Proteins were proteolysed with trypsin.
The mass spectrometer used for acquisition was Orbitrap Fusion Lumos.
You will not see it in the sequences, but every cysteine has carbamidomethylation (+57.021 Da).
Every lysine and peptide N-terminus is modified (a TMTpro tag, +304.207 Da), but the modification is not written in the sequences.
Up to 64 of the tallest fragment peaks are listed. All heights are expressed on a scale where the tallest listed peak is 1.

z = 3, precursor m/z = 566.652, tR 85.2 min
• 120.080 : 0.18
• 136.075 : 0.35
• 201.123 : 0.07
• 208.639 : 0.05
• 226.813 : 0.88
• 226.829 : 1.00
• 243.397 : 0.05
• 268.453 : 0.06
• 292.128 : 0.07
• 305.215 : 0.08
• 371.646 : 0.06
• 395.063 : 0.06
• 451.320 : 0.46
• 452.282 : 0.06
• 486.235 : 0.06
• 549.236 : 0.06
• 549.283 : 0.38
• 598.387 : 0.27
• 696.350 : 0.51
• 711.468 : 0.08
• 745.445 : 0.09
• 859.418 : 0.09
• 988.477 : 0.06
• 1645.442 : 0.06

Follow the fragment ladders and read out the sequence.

The precursor m/z of 566.652 at charge 3+ translates to a neutral mass of 1696.934 Da.

Reading from the C-terminal end, the y series starts at water plus a proton (19.018):
y1 451.320: +432.302 = K(+304.21)
y2 598.387: +147.067 = F
y3 711.468: +113.081 = L/I
Remaining mass between the last y ion and MH+: 986.47 = a gap (residues unknown)

Series: b; read from: N-terminus; start: a proton (1.007):
b2 549.283: +548.276 = a gap consistent with D + E, or M(+15.99) + P, after taking off the terminal +304.21
b3 696.350: +147.067 = F
b4 859.418: +163.068 = Y

Across the two ladders, b 859.418 to the complement of y 711.468: 128.06 = Q

Result: <548.276>FYQLFK, incomplete where a mass is shown. Leu and Ile weigh the same, so both are written L.

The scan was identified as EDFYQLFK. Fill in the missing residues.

548.276 Da is [TMTpro]-ED, whose residues add up to 548.277.
Whole peptide: calculated 1696.932 Da, measured 1696.934.

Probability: 99%
Annotated peaks:
- y1, 451.320
- y2, 598.387
- y3, 711.468
- b2, 549.283
- b3, 696.350
- b4, 859.418
- YQ internal, 292.128
- immonium F, 120.080
- immonium Y, 136.075
- tag ion, 305.215